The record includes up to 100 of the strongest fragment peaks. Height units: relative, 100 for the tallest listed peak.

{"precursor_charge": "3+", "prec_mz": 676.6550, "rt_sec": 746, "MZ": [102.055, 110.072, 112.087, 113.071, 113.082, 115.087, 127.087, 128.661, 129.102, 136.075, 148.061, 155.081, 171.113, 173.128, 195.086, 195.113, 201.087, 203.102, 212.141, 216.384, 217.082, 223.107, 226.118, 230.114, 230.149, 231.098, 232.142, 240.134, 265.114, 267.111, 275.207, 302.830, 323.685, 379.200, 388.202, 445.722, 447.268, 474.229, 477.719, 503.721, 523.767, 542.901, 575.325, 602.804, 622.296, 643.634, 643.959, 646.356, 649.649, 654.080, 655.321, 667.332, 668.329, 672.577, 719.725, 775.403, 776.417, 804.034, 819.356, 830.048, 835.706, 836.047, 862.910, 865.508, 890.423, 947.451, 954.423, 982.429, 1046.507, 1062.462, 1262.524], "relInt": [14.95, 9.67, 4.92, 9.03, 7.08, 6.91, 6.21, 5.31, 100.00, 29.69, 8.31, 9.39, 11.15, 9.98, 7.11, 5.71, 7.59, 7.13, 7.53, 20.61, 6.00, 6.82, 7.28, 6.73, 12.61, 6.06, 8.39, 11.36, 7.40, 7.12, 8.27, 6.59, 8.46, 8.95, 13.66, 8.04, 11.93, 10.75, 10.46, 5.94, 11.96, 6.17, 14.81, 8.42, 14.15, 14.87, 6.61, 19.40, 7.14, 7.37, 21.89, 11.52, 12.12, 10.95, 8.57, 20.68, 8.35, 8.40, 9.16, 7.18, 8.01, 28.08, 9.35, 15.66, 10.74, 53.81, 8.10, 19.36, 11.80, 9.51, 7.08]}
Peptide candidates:
* VGM[Oxidation]GQKDSYVGDEAQSKRG [secure]
Molecular formula: C82H134N26O32S; Error: +2.6 ppm; Explained intensity: 51%; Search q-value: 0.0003; Measured neutral mass: 2026.943 Da
Ions assigned: y2 at 232.14, y4 at 447.27, y5 at 575.33, y6 at 646.36, y6²⁺ at 323.69, y7 at 775.40, y7²⁺ at 388.20, y8 at 890.42, y8²⁺ at 445.72, y9 at 947.45, y9²⁺ at 474.23, y10 at 1046.51, y10²⁺ at 523.77, y16²⁺ at 862.91, b8 at 819.36, b9 at 982.43, y7-H2O²⁺ at 379.20, b3-CH4SO at 240.13, a2 at 129.10, precursor-CH4SO³⁺ at 655.32, internal EA at 201.09, Imm-E at 102.06, Imm-R-NH3 at 112.09, Imm-Y at 136.08

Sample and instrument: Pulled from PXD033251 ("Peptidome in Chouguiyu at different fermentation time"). The sample analysed here came from Siniperca chuatsi. Fish homogenised in 0.01 M HCl, ethanol precipitation of protein, desalting, lyophilisation, Oasis HLB and MCX cleanup; Easy-nLC 1200 C18 90 min gradient, Q Exactive HF-X positive mode, m/z 350-1500, data-dependent top-20 MS/MS. Conditions of this sample: material: fermented fish (Chouguiyu); treatment: spontaneous fermentation; time: 8 days fermentation; extract: peptide extract (0.01 M HCl, ethanol deproteinised). The peptides were measured without protease digestion. Tandem mass spectra were obtained by HCD.